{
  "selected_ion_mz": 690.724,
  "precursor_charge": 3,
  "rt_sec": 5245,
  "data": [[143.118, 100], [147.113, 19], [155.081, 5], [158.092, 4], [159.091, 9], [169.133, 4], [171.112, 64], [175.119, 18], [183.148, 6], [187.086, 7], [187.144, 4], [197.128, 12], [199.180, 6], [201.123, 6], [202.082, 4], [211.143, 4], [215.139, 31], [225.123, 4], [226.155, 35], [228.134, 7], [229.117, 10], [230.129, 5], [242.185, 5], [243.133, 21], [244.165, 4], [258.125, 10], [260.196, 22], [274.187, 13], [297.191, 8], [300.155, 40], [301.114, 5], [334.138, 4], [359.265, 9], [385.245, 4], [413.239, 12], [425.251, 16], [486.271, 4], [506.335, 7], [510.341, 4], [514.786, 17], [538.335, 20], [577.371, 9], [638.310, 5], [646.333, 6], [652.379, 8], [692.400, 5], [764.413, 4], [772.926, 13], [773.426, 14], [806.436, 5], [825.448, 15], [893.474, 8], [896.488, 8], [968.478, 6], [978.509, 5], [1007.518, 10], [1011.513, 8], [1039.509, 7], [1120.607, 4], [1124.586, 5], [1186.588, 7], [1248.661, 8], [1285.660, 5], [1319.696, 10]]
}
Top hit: AVEIIPKAGALNSNDAFVLK
Posterior probability: 99%
Lower-ranked matches: -
Modifications: none | Elemental formula: C94H156N24O28 | Calculated monoisotopic mass: 2069.1521 Da | Cleavages seen: 16 of 19 | Precursor neutral mass: 2069.150 Da | Residues whose order the peaks leave open: A1-V2, P6-K7, G9-A10
Peak annotations:
  143.118 a2+
  147.113 y1+
  171.112 b2+
  183.148 int. IP-CO
  201.123 int. VE-CO
  202.082 int. NS
  211.143 int. IP
  215.139 int. EI-CO
  225.123 int. EI-H2O
  226.155 int. PK
  228.134 int. LN
  229.117 int. VE
  242.185 y2-H2O+
  243.133 int. EI
  260.196 y2+
  297.191 int. PKA
  300.155 b3+
  301.114 int. NDA
  334.138 int. DAF
  359.265 y3+
  385.245 a4+
  413.239 b4+
  425.251 int. PKAGA
  506.335 y4+
  538.335 int. PKAGAL
  577.371 y5+
  692.400 y6+
  764.413 y15-NH3++
  772.926 y15++
  773.426 y15++ iso1
  806.436 y7+
  893.474 y8+
  1007.518 y9+
  1120.607 y10+
  1248.661 y12+
  1319.696 y13+

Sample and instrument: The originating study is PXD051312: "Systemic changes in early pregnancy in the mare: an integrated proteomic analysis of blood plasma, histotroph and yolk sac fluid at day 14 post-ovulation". The sample originates from Equus caballus. Digestion enzyme: trypsin. Fragmentation = HCD.